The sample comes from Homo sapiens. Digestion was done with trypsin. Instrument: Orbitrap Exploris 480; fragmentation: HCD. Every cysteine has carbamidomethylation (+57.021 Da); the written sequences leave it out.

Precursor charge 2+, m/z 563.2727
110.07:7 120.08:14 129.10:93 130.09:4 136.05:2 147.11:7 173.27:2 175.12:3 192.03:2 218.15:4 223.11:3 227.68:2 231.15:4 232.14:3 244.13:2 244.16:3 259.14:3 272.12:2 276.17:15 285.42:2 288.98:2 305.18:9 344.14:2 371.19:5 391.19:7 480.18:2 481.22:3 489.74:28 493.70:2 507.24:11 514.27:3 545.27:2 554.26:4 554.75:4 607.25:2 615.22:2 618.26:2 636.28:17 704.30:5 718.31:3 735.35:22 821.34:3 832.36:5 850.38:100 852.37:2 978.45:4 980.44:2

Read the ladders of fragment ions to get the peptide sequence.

Neutral mass 1124.531 Da (precursor m/z 563.2727, 2+).

Here is the y series, read from the C-terminus and starting from water plus a proton (19.018):
y1 147.11: +128.09 = K
y2 218.15: +71.04 = A
y3 305.18: +87.03 = S
y5 507.24: +202.06 = a mass that would fit A + M, or D + S
y6 636.28: +129.04 = E
y7 735.35: +99.07 = V
y8 850.38: +115.03 = D
Taking the last y ion from MH+ leaves 275.16 = a mass that would fit F + K

Reading from the N-terminal end, the b series starts at a proton (1.007):
b2 276.17: +275.16 = a mass that would fit F + K
b3 391.19: +115.02 = D

Result: <275.16>DVE<202.06>SAK, incomplete where a mass is shown.

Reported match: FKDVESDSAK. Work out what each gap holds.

275.16 = FK (calculated 275.163)
202.06 = SD (calculated 202.059)
Total: 1124.535 Da calculated, 1124.531 Da from the precursor.

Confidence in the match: 0.99
Fragment annotation: 147.11 -> y1, 218.15 -> y2, 305.18 -> y3, 507.24 -> y5, 636.28 -> y6, 735.35 -> y7, 850.38 -> y8, 978.45 -> y9, 489.74 -> y9++, 276.17 -> b2, 391.19 -> b3, 129.10 -> y1-H2O, 130.09 -> y1-NH3, 618.26 -> y6-H2O, 718.31 -> y7-NH3, 832.36 -> y8-H2O, 259.14 -> b2-NH3, 554.26 -> prec-H2O++, 554.75 -> prec-NH3++, 344.14 -> int(DVE), 120.08 -> immonium F